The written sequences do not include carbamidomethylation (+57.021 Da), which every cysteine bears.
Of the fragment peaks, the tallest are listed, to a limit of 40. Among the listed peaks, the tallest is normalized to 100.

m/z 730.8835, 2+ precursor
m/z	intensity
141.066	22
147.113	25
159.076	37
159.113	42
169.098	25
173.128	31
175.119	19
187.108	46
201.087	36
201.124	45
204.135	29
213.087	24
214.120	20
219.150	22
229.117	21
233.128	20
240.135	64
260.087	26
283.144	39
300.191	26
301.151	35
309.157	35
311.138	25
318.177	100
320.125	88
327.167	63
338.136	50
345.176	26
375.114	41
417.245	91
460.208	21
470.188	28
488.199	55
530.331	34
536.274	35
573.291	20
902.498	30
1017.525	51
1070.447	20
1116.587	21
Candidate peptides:
1. GTVSVDGSDLIVNGK: 99%
Modifications: none | Theoretical neutral mass: 1459.7518 Da | Precursor mass error: +0.4 ppm | Intensity explained: 58% | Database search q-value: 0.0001 | Source protein: Glyceraldehyde-3-phosphate dehydrogenase (MMYC01_202119, G0Z838) | Position in protein: 57-71 | Organism: Madurella mycetomatis | Observed mass: 1459.752 Da | Order not shown by the fragments: G1-T2, V3-S4, G7-L10
Marked peaks: 141.07: b2-H2O, 147.11: y1, 159.08: b2, 173.13: int TV-CO, 187.11: y2-NH3, 201.12: int TV, 204.14: y2, 214.12: int VN, 229.12: int DL, 240.14: b3-H2O, 260.09: int DGS, 301.15: y3-NH3, 318.18: y3, 327.17: b4-H2O, 345.18: b4, 375.11: int DGSD, 417.25: y4, 530.33: y5, 902.50: y9, 1017.53: y10, 1116.59: y11

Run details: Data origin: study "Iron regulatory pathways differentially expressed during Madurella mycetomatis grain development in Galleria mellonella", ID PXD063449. The sample was sourced from Madurella mycetomatis. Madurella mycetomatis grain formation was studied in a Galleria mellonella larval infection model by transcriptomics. Proteins were cut into peptides with trypsin. Fragmentation was carried out by HCD, with Q Exactive as the instrument.